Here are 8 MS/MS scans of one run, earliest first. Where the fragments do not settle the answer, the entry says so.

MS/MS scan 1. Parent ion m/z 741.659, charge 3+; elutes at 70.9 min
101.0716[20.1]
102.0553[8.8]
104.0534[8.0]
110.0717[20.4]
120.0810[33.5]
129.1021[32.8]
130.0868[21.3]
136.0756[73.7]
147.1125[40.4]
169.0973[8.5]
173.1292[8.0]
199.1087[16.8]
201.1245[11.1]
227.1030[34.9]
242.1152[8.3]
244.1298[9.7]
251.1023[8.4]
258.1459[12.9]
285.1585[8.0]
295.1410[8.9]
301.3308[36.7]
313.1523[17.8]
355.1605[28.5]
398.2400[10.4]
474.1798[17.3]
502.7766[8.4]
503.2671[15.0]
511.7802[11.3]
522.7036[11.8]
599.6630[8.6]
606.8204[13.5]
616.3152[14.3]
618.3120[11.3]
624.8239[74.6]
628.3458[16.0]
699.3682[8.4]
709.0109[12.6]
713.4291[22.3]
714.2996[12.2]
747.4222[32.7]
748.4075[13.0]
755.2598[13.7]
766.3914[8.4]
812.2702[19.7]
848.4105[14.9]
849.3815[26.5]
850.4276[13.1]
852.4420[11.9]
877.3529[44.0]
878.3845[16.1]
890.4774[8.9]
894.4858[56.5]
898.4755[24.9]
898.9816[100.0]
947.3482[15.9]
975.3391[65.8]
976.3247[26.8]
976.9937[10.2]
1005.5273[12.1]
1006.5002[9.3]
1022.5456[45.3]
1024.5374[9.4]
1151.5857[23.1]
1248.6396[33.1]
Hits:
1. GQRS[Phospho]MDGYPEQFCVRIEK - 85%
Elemental formula: C91H144N27O32PS2 | Intensity explained: 62% | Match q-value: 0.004 | Protein: Leucine-rich repeat-containing protein 7 (Lrrc7, Q80TE7) | Protein's organism: Mus musculus
What each peak is: 101.0716 [immonium Q]; 102.0553 [immonium E]; 104.0534 [immonium M]; 120.0810 [immonium F]; 129.1021 [y1-H2O]; 130.0868 [y1-NH3]; 136.0756 [immonium Y]; 147.1125 [y1]; 199.1087 [internal PE-CO]; 227.1030 [internal PE]; 258.1459 [y2-H2O]; 355.1605 [internal PEQ]; 502.7766 [y8-H2O++]; 503.2671 [y8-NH3++]; 511.7802 [y8++]; 616.3152 [y10-NH3++]; 624.8239 [y10++]; 709.0109 [prec-H3PO4+++]; 714.2996 [b7-H3PO4]; 747.4222 [y6]; 755.2598 [b6]; 812.2702 [b7]; 849.3815 [y14-NH3++]; 877.3529 [b8-H3PO4]; 894.4858 [y7]; 947.3482 [a8]; 975.3391 [b8]; 1005.5273 [y8-NH3]; 1022.5456 [y8]; 1151.5857 [y9]; 1248.6396 [y10]

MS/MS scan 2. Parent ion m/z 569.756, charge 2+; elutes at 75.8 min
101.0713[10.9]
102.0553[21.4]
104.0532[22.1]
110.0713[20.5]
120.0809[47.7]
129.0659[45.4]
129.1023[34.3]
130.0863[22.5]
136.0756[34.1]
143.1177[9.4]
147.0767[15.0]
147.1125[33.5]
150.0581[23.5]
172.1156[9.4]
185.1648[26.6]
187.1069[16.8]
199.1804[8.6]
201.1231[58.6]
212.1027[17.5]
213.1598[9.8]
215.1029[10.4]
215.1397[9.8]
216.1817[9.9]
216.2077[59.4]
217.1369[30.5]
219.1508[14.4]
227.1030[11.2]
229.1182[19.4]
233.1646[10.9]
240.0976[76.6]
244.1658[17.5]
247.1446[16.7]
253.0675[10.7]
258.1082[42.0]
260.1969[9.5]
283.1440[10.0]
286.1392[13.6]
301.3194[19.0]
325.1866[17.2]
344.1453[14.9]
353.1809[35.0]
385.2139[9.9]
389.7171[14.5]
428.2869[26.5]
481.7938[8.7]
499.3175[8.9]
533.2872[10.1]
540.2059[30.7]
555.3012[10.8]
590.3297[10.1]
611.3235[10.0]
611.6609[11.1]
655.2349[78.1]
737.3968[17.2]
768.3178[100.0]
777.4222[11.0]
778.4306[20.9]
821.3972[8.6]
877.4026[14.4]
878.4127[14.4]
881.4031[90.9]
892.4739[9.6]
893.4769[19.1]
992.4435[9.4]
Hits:
1. EQLLDRMCM - 99%
Elemental formula: C45H79N13O15S3 | Intensity explained: 38% | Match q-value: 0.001 | Protein: Mitochondrial inner membrane m-AAA protease component AFG3L2 (Afg3l2, Q8JZQ2) | Protein's organism: Mus musculus
What each peak is: 101.0713 [immonium Q]; 102.0553 [a1]; 104.0532 [immonium M]; 150.0581 [y1]; 240.0976 [b2-H2O]; 253.0675 [y2]; 258.1082 [b2]; 353.1809 [b3-H2O]; 540.2059 [y4]; 655.2349 [y5]; 737.3968 [b6-H2O]; 768.3178 [y6]; 881.4031 [y7]; 992.4435 [y8-NH3]

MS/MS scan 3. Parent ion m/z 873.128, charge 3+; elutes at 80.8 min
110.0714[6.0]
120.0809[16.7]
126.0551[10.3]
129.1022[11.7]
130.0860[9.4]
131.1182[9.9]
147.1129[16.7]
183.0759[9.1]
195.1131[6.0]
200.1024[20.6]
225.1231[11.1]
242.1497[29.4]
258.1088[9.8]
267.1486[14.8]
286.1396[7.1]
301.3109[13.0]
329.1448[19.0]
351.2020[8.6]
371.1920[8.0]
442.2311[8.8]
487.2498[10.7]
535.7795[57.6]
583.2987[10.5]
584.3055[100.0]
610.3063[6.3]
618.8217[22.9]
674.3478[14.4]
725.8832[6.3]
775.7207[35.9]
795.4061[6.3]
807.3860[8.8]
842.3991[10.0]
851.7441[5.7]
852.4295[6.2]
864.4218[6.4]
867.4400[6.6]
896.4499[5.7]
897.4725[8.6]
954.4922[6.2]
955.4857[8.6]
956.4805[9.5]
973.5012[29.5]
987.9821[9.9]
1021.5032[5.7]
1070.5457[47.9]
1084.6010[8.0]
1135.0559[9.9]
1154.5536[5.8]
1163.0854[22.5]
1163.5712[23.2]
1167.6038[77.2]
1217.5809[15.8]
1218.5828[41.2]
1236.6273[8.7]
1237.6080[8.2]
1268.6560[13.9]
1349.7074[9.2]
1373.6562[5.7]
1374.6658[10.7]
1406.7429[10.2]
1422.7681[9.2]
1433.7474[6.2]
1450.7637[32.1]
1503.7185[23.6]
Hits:
1. AQEILARDGPNALTPPPTTPEW[Oxidation]VK - 55%
2. AQEILARDGPNALTPPPTTP[Oxidation]EWVK - 20%
What each peak is (best match): 129.1022 [y1-H2O]; 130.0860 [y1-NH3]; 147.1129 [y1]; 183.0759 [b2-NH3]; 195.1131 [internal PP]; 200.1024 [b2]; 258.1088 [internal QE]; 329.1448 [b3]; 371.1920 [internal QEI]; 442.2311 [b4]; 487.2498 [y8++]; 535.7795 [y9++]; 583.2987 [b11++]; 584.3055 [y10++]; 610.3063 [b12-NH3++]; 618.8217 [b12++]; 674.3478 [y5]; 725.8832 [b14++]; 852.4295 [y16-NH3++]; 867.4400 [prec-NH3+++]; 897.4725 [b8]; 954.4922 [b9]; 955.4857 [y8-H2O]; 956.4805 [y8-NH3]; 973.5012 [y8]; 987.9821 [y18-NH3++]; 1070.5457 [y9]; 1167.6038 [y10]; 1236.6273 [b12]; 1268.6560 [y11]; 1349.7074 [b13]; 1422.7681 [a14]; 1433.7474 [b14-NH3]; 1450.7637 [b14]

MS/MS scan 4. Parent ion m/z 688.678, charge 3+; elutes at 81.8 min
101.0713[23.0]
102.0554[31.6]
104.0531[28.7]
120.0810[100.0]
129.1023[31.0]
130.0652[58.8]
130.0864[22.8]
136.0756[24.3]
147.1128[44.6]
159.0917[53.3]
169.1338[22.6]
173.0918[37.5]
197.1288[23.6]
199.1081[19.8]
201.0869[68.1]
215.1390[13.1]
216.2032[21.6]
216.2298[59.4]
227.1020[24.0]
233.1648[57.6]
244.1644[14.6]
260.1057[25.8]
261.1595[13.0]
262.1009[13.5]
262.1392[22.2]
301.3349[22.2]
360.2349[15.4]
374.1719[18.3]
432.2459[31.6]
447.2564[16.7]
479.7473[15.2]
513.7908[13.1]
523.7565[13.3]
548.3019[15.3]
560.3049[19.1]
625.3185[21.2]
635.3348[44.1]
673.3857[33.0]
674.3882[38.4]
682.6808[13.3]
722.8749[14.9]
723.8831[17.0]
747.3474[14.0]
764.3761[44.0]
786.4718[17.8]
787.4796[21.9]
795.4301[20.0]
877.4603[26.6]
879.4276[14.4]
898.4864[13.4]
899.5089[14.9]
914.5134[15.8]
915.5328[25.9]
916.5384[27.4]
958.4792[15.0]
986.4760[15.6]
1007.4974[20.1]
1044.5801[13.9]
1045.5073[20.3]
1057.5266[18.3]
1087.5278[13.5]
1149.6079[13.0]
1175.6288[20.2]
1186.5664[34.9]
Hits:
1. LGEIRQCWAELESTTQAK with an M+1 precursor - 90%
Elemental formula: C88H143N25O30S | Intensity explained: 26% | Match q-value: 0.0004 | Protein: Spectrin beta chain (Sptbn4, Q8VIE5) | Protein's organism: Mus musculus
What each peak is: 101.0713 [immonium Q]; 102.0554 [immonium E]; 129.1023 [y1-H2O]; 130.0864 [y1-NH3]; 147.1128 [y1]; 159.0917 [immonium W]; 447.2564 [y4]; 548.3019 [y5]; 635.3348 [y6]; 747.3474 [y7-NH3]; 764.3761 [y7]; 877.4603 [y8]; 986.4760 [b8]; 1057.5266 [b9]; 1186.5664 [b10]

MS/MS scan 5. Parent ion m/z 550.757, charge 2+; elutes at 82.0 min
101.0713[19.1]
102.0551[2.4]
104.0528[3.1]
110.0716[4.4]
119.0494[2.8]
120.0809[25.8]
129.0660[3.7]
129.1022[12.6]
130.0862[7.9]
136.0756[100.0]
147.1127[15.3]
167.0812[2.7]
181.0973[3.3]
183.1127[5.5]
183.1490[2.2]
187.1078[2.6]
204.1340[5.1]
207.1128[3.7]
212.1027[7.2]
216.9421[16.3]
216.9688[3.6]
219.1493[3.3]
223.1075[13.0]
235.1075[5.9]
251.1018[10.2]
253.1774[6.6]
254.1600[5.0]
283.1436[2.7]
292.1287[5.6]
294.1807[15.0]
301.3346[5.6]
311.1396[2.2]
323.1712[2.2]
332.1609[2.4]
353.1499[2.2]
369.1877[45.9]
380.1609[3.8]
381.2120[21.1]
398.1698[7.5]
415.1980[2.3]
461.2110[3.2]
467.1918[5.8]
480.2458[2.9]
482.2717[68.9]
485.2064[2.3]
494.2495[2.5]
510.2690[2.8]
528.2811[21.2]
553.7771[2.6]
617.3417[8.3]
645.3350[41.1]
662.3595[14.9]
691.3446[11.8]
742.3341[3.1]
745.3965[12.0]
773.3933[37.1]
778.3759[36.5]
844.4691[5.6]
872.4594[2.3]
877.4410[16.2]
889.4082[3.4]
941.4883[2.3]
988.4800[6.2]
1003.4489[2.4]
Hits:
1. PNFFDFEGK - 85%
Elemental formula: C53H69N11O15 | Intensity explained: 12% | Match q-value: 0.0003 | Protein: Acyl-CoA-binding domain-containing protein 6 (Acbd6, Q9D061) | Protein's organism: Mus musculus
What each peak is: 102.0551 [immonium E]; 120.0809 [immonium F]; 129.1022 [y1-H2O]; 130.0862 [y1-NH3]; 147.1127 [y1]; 187.1078 [y2-NH3]; 204.1340 [y2]; 212.1027 [b2]; 480.2458 [y4]; 742.3341 [y6]; 889.4082 [y7]; 1003.4489 [y8]

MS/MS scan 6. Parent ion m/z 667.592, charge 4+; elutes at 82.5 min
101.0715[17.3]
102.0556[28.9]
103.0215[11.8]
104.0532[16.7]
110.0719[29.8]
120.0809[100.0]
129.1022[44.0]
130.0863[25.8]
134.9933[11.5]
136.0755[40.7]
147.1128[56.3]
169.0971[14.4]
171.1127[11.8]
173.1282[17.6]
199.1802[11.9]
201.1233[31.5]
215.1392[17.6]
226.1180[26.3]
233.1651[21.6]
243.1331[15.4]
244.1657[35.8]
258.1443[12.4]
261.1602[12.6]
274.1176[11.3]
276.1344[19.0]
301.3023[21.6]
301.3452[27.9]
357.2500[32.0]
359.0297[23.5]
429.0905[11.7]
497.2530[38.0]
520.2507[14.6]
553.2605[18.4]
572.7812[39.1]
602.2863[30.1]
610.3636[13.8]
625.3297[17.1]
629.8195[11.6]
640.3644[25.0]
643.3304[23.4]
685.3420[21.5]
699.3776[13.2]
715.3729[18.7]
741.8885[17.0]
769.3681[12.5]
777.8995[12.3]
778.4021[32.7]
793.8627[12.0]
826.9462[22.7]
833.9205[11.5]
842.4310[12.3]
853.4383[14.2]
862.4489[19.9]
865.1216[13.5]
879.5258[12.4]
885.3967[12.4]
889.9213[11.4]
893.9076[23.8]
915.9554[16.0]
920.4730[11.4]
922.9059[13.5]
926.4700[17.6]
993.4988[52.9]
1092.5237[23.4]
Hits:
1. QRGNSTARVACPQCNAEYLIVFPK with an M+2 precursor - 90%
Elemental formula: C115H185N35O34S2 | Intensity explained: 35% | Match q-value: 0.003 | Protein: E3 ubiquitin-protein ligase MARCHF5 (Marchf5, Q3KNM2) | Protein's organism: Mus musculus
What each peak is: 101.0715 [a1]; 102.0556 [immonium E]; 120.0809 [immonium F]; 129.1022 [y1-H2O]; 130.0863 [y1-NH3]; 136.0755 [immonium Y]; 147.1128 [y1]; 244.1657 [y2]; 553.2605 [b16+++]; 572.7812 [b11++]; 685.3420 [b13++]; 793.8627 [b15++]; 853.4383 [b8-H2O]; 879.5258 [y7]; 885.3967 [b17-NH3++]; 893.9076 [b17++]

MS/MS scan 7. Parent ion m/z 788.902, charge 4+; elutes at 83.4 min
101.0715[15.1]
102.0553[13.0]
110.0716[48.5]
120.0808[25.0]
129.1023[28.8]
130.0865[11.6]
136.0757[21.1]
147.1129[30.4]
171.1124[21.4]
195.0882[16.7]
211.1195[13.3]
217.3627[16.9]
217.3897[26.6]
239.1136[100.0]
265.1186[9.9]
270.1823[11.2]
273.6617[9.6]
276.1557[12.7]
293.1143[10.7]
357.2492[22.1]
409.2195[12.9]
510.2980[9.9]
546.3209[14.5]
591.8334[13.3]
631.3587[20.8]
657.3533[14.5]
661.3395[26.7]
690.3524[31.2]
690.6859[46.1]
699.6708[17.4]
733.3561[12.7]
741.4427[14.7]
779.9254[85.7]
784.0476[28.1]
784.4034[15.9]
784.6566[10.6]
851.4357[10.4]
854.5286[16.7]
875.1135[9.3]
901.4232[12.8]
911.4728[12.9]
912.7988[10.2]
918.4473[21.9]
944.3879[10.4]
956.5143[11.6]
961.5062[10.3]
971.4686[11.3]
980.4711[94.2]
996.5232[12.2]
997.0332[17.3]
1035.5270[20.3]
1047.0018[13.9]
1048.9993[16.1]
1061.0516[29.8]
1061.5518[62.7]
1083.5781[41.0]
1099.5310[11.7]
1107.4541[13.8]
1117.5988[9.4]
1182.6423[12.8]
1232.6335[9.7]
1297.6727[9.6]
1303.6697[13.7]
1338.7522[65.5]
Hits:
1. IGVFNASVGSHLGQNSSSLN[Deamidated]GGDVINLRPNK - 80%
What each peak is: 101.0715 [immonium Q]; 110.0716 [immonium H]; 120.0808 [immonium F]; 129.1023 [y1-H2O]; 130.0865 [y1-NH3]; 147.1129 [y1]; 171.1124 [b2]; 270.1823 [b3]; 591.8334 [y11++]; 741.4427 [y6]; 784.4034 [prec-H2O++++]; 784.6566 [prec-NH3++++]; 854.5286 [y7]; 912.7988 [y27+++]; 1182.6423 [b12]; 1232.6335 [y24++]; 1297.6727 [y12]

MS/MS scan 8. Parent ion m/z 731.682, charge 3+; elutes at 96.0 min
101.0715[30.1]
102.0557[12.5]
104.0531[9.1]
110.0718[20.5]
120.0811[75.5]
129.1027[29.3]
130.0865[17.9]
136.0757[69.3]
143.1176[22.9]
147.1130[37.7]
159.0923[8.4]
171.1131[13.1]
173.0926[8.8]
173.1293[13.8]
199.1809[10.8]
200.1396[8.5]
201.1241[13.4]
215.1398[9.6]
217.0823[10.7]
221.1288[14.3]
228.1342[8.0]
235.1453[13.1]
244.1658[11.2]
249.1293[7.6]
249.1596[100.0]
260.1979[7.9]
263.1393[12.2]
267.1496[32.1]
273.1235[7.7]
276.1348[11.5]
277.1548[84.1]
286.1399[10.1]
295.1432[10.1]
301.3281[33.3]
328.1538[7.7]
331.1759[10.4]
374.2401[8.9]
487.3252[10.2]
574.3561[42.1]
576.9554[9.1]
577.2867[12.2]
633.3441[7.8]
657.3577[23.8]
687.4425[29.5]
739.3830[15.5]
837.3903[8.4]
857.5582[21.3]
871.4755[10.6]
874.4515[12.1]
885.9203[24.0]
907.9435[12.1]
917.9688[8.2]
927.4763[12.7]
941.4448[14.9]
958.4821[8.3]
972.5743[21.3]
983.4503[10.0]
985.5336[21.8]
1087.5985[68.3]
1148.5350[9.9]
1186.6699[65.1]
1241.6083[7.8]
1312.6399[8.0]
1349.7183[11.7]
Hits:
1. FFQPTEMAAQDFFQRW[Oxidation]K - 75%
What each peak is: 101.0715 [immonium Q]; 102.0557 [immonium E]; 104.0531 [immonium M]; 120.0811 [immonium F]; 129.1027 [y1-H2O]; 130.0865 [y1-NH3]; 147.1130 [y1]; 159.0923 [immonium W]; 267.1496 [a2]; 295.1432 [b2]; 331.1759 [y2-H2O]; 633.3441 [y4]; 837.3903 [y13++]; 885.9203 [y14++]; 927.4763 [y6]; 941.4448 [y15-NH3++]; 1241.6083 [y9]; 1312.6399 [y10]

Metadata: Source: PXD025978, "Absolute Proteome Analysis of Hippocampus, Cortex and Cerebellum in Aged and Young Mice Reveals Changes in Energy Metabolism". The sample derives from Mus musculus. The proteins had been digested by trypsin. Fragment spectra were generated by HCD and measured on Q Exactive HF.